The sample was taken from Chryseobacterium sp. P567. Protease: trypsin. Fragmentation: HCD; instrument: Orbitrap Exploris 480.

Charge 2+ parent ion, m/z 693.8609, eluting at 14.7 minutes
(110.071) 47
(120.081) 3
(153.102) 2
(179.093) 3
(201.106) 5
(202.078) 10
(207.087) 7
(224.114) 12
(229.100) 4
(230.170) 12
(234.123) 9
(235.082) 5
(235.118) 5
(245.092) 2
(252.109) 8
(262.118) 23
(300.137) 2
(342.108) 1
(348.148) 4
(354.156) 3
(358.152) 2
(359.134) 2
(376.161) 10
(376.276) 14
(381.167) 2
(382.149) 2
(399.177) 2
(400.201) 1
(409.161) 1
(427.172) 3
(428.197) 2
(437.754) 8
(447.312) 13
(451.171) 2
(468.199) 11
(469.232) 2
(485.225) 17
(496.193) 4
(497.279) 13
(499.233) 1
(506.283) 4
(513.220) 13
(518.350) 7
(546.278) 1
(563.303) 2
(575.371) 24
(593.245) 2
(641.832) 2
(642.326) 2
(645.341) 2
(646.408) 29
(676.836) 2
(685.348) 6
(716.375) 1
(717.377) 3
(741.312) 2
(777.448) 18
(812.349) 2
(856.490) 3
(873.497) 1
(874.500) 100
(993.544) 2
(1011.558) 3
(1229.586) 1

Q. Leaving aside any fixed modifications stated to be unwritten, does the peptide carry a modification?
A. Yes, it carries a TMT 6/10/11-plex tag on K11.

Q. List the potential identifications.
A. NFNHPMAGAAK[TMT6plex]
Confidence: high

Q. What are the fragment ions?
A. 110.07: imm. H; 120.08: imm. F; 201.11: PM-CO internal; 224.11: NH-CO internal; 229.10: PM internal; 230.17: intact tag; 234.12: a2; 235.12: HP internal; 245.09: b2-NH3; 252.11: NH internal; 262.12: b2; 300.14: PMA internal; 358.15: b3-H2O; 359.13: b3-NH3; 376.16: b3; 376.28: y1; 399.18: FNH internal; 428.20: PMAGA internal; 437.75: y7++; 447.31: y2; 485.23: a4; 496.19: b4-NH3; 499.23: PMAGAA internal; 506.28: y8++; 513.22: b4; 518.35: y3; 563.30: y9++; 575.37: y4; 593.25: b5-NH3; 646.41: y5; 685.35: parent-NH3++; 741.31: b6; 777.45: y6; 812.35: b7; 874.50: y7; 1011.56: y8